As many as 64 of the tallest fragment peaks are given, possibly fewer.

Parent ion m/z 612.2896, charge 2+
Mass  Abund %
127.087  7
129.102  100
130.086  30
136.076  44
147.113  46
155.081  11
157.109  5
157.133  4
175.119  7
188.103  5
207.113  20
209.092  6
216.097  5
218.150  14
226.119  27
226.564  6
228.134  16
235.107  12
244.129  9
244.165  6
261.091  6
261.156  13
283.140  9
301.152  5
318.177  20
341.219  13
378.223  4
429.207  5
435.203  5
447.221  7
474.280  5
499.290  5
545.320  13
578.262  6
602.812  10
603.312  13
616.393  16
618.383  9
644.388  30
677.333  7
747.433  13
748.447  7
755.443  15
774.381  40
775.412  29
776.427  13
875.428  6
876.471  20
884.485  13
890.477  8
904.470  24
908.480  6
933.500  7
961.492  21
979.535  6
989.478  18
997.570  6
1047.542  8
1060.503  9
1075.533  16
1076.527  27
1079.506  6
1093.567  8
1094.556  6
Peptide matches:
#1 YANTPLEMER (95%)
Modifications: none
Chemical formula: C52H82N14O18S
Calculated mass: 1222.5652 Da
Backbone bonds with an ion: 7 of 9
Source protein: Cell division protein FtsA (Ferpe_0379, H9UAH6)
Residues: 222-231
Organism: Fervidobacterium pennivorans
Observed mass: 1222.565 Da
Peak annotations:
- Imm-Y, 136.08
- y1-18, 157.11
- y1, 175.12
- a2, 207.11
- b2, 235.11
- y7-18^2, 429.21
- y3, 435.20
- y5, 677.33
- y6, 774.38
- y7, 875.43
- y8, 989.48
- y9, 1060.50

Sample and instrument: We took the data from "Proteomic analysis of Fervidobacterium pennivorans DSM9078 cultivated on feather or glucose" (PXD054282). The sample was obtained from Fervidobacterium pennivorans DSM 9078. Sample conditions: strain: DSM 9078; genome: CP003260. Enzyme used for proteolysis: trypsin. The instrument was Orbitrap Exploris 480.